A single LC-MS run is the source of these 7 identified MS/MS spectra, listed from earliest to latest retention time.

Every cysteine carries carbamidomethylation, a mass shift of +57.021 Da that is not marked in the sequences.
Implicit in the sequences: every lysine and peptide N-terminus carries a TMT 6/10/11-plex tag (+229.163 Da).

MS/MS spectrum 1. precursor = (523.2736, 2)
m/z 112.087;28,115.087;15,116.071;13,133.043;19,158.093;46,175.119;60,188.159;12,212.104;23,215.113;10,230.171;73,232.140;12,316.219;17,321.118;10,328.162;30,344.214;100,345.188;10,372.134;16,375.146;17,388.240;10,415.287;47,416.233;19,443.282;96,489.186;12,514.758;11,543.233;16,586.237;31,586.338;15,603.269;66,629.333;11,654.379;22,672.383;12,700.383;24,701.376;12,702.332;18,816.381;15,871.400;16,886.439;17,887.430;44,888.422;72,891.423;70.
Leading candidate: NVPNCGR 0.99
Modified residues: only the fixed ones
Chemical formula: C39[13C]4H73N14[15N]O13S
Taxon: Homo sapiens
Measured neutral mass: 1044.533 Da
Fragment matches:
m/z 112.087;28 = R-NH3 immonium,115.087;15 = n/a,116.071;13 = n/a,133.043;19 = C(cam) immonium,158.093;46 = y1-NH3,175.119;60 = y1,188.159;12 = n/a,212.104;23 = internal PN,215.113;10 = y2-NH3,230.171;73 = cleaved tag,232.140;12 = y2,316.219;17 = a1,321.118;10 = n/a,328.162;30 = n/a,344.214;100 = b1,345.188;10 = n/a,372.134;16 = internal PNC,375.146;17 = y3-NH3,388.240;10 = n/a,415.287;47 = a2,416.233;19 = n/a,443.282;96 = b2,489.186;12 = y4-NH3,514.758;11 = prec-NH3++,543.233;16 = n/a,586.237;31 = y5-NH3,586.338;15 = n/a,603.269;66 = y5,629.333;11 = n/a,654.379;22 = b4,672.383;12 = n/a,700.383;24 = n/a,701.376;12 = n/a,702.332;18 = y6,816.381;15 = n/a,871.400;16 = n/a,886.439;17 = n/a,887.430;44 = n/a,888.422;72 = n/a,891.423;70 = n/a.

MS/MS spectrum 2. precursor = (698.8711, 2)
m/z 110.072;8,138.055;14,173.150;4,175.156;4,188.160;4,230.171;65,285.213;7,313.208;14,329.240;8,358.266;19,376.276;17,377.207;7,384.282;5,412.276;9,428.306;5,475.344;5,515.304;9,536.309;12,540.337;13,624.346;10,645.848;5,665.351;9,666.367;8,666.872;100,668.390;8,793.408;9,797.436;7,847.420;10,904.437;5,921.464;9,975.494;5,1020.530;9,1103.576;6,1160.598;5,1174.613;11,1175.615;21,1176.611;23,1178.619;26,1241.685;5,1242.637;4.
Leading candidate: M[Oxidation]VQQECK 0.90
Modified residues: oxidation on M1
Chemical formula: C52[13C]8H103N13[15N]2O18S2
Taxon: Homo sapiens
Measured neutral mass: 1395.728 Da
Fragment matches:
m/z 110.072;8 = n/a,138.055;14 = n/a,173.150;4 = n/a,175.156;4 = n/a,188.160;4 = n/a,230.171;65 = cleaved tag,285.213;7 = n/a,313.208;14 = n/a,329.240;8 = n/a,358.266;19 = y1-H2O,376.276;17 = y1,377.207;7 = b1,384.282;5 = n/a,412.276;9 = b2-CH4SO,428.306;5 = n/a,475.344;5 = n/a,515.304;9 = n/a,536.309;12 = y2,540.337;13 = b3-CH4SO,624.346;10 = n/a,645.848;5 = n/a,665.351;9 = y3,666.367;8 = n/a,666.872;100 = prec-CH4SO++,668.390;8 = b4-CH4SO,793.408;9 = y4,797.436;7 = b5-CH4SO,847.420;10 = n/a,904.437;5 = y5-NH3,921.464;9 = y5,975.494;5 = n/a,1020.530;9 = y6,1103.576;6 = n/a,1160.598;5 = n/a,1174.613;11 = n/a,1175.615;21 = n/a,1176.611;23 = n/a,1178.619;26 = n/a,1241.685;5 = n/a,1242.637;4 = n/a.

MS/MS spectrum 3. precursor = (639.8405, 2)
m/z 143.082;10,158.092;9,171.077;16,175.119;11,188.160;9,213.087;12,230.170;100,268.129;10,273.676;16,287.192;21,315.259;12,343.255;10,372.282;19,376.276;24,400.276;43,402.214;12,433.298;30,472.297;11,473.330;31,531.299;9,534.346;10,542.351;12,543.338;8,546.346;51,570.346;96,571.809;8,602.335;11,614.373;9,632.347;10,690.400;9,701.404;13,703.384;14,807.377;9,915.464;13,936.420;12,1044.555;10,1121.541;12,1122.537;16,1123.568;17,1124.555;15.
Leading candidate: IEAASMSGAGR 0.90
Modified residues: only the fixed ones
Chemical formula: C49[13C]4H92N15[15N]O18S
Taxon: Homo sapiens
Measured neutral mass: 1277.666 Da
Fragment matches:
m/z 143.082;10 = n/a,158.092;9 = y1-NH3,171.077;16 = n/a,175.119;11 = y1,188.160;9 = n/a,213.087;12 = n/a,230.170;100 = cleaved tag,268.129;10 = n/a,273.676;16 = n/a,287.192;21 = n/a,315.259;12 = a1,343.255;10 = b1,372.282;19 = n/a,376.276;24 = n/a,400.276;43 = n/a,402.214;12 = n/a,433.298;30 = n/a,472.297;11 = b2,473.330;31 = n/a,531.299;9 = n/a,534.346;10 = n/a,542.351;12 = n/a,543.338;8 = b3,546.346;51 = n/a,570.346;96 = n/a,571.809;8 = n/a,602.335;11 = n/a,614.373;9 = b4,632.347;10 = n/a,690.400;9 = n/a,701.404;13 = b5,703.384;14 = n/a,807.377;9 = y9,915.464;13 = n/a,936.420;12 = y10,1044.555;10 = n/a,1121.541;12 = n/a,1122.537;16 = n/a,1123.568;17 = n/a,1124.555;15 = n/a.

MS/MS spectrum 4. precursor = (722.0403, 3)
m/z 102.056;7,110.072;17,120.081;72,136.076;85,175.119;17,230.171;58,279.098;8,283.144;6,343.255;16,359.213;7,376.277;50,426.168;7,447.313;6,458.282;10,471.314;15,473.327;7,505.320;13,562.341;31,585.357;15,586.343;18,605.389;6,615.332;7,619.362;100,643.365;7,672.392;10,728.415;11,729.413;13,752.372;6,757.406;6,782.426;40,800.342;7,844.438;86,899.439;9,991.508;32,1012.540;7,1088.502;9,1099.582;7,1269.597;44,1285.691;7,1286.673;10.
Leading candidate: IQNSGDFYDLYGGEK 0.99
Modified residues: only the fixed ones
Chemical formula: C92[13C]8H148N20[15N]2O31
Taxon: Homo sapiens
Measured neutral mass: 2163.099 Da
Fragment matches:
m/z 102.056;7 = E immonium,110.072;17 = n/a,120.081;72 = F immonium,136.076;85 = Y immonium,175.119;17 = n/a,230.171;58 = cleaved tag,279.098;8 = internal YD,283.144;6 = n/a,343.255;16 = b1,359.213;7 = n/a,376.277;50 = y1,426.168;7 = internal DFY,447.313;6 = n/a,458.282;10 = n/a,471.314;15 = b2,473.327;7 = n/a,505.320;13 = y2,562.341;31 = y3,585.357;15 = b3,586.343;18 = n/a,605.389;6 = n/a,615.332;7 = n/a,619.362;100 = y4,643.365;7 = n/a,672.392;10 = b4,728.415;11 = n/a,729.413;13 = b5,752.372;6 = n/a,757.406;6 = n/a,782.426;40 = y5,800.342;7 = n/a,844.438;86 = b6,899.439;9 = n/a,991.508;32 = b7,1012.540;7 = n/a,1088.502;9 = n/a,1099.582;7 = n/a,1269.597;44 = b9,1285.691;7 = n/a,1286.673;10 = n/a.

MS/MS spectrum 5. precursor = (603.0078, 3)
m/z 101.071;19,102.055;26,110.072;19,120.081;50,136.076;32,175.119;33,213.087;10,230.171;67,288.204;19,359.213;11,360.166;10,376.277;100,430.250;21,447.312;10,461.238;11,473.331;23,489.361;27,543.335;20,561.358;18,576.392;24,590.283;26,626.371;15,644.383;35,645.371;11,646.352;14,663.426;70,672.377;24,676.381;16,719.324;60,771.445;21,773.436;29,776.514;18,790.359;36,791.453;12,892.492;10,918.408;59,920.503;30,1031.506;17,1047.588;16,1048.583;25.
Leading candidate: CAEEAQLISSLK 0.99
Modified residues: only the fixed ones
Chemical formula: C72[13C]8H137N17[15N]2O25S
Taxon: Homo sapiens
Measured neutral mass: 1806.002 Da
Fragment matches:
m/z 101.071;19 = Q immonium,102.055;26 = E immonium,110.072;19 = n/a,120.081;50 = n/a,136.076;32 = n/a,175.119;33 = n/a,213.087;10 = n/a,230.171;67 = cleaved tag,288.204;19 = n/a,359.213;11 = n/a,360.166;10 = n/a,376.277;100 = y1,430.250;21 = n/a,447.312;10 = n/a,461.238;11 = b2,473.331;23 = n/a,489.361;27 = y2,543.335;20 = n/a,561.358;18 = n/a,576.392;24 = y3,590.283;26 = b3,626.371;15 = n/a,644.383;35 = n/a,645.371;11 = n/a,646.352;14 = n/a,663.426;70 = y4,672.377;24 = n/a,676.381;16 = n/a,719.324;60 = b4,771.445;21 = n/a,773.436;29 = n/a,776.514;18 = y5,790.359;36 = b5,791.453;12 = n/a,892.492;10 = n/a,918.408;59 = n/a,920.503;30 = n/a,1031.506;17 = b7,1047.588;16 = n/a,1048.583;25 = n/a.

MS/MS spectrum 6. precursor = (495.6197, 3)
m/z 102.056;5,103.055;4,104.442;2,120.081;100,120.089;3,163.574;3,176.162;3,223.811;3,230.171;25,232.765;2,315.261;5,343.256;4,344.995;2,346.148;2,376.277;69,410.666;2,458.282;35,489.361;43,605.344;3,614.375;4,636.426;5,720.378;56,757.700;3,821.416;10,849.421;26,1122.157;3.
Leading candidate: IDFDEFLK 0.99
Modified residues: only the fixed ones
Chemical formula: C65[13C]8H111N11[15N]2O19
Taxon: Homo sapiens
Measured neutral mass: 1483.837 Da
Fragment matches:
m/z 102.056;5 = E immonium,103.055;4 = n/a,104.442;2 = n/a,120.081;100 = F immonium,120.089;3 = n/a,163.574;3 = n/a,176.162;3 = n/a,223.811;3 = n/a,230.171;25 = cleaved tag,232.765;2 = n/a,315.261;5 = a1,343.256;4 = b1,344.995;2 = n/a,346.148;2 = n/a,376.277;69 = y1,410.666;2 = n/a,458.282;35 = b2,489.361;43 = y2,605.344;3 = n/a,614.375;4 = n/a,636.426;5 = y3,720.378;56 = b4,757.700;3 = n/a,821.416;10 = n/a,849.421;26 = b5,1122.157;3 = n/a.

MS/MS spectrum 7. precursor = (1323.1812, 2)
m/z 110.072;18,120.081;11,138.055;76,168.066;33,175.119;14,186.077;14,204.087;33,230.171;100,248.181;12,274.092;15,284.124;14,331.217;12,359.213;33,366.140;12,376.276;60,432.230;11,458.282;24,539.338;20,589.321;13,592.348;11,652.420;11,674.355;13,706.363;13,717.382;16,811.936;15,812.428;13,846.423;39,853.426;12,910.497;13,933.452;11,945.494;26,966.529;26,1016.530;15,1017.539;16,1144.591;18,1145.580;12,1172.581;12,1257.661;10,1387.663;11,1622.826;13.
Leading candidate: EVMQEVAQLSQFDEELYK selected as M+1 0.90
Modified residues: only the fixed ones
Chemical formula: C112[13C]8H188N24[15N]2O38S
Measured neutral mass: 2644.348 Da (M+1 peak)
Fragment matches:
m/z 110.072;18 = n/a,120.081;11 = F immonium,138.055;76 = n/a,168.066;33 = n/a,175.119;14 = n/a,186.077;14 = n/a,204.087;33 = n/a,230.171;100 = cleaved tag,248.181;12 = n/a,274.092;15 = n/a,284.124;14 = n/a,331.217;12 = a1,359.213;33 = b1,366.140;12 = n/a,376.276;60 = y1,432.230;11 = n/a,458.282;24 = b2,539.338;20 = y2,589.321;13 = b3,592.348;11 = n/a,652.420;11 = y3,674.355;13 = n/a,706.363;13 = n/a,717.382;16 = b4,811.936;15 = n/a,812.428;13 = n/a,846.423;39 = b5,853.426;12 = n/a,910.497;13 = y5,933.452;11 = n/a,945.494;26 = b6,966.529;26 = n/a,1016.530;15 = b7,1017.539;16 = b7 isotope,1144.591;18 = b8,1145.580;12 = n/a,1172.581;12 = n/a,1257.661;10 = b9,1387.663;11 = n/a,1622.826;13 = n/a.

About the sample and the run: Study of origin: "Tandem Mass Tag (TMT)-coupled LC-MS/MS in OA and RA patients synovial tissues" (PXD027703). The sample originates from Homo sapiens. Synovial tissue lysed in SDT buffer (SDS, Tris, DTT), trypsin digestion, TMT labelling, high pH reversed-phase fractionation into fractions, LC-MS/MS on Q Exactive. Sample conditions: run type: fraction series; material: synovial tissue; mixed groups: rheumatoid arthritis pools and osteoarthritis pools; extract: high pH reversed-phase peptide fraction. Cleaved with trypsin. Acquisition details: instrument Q Exactive, fragmentation HCD.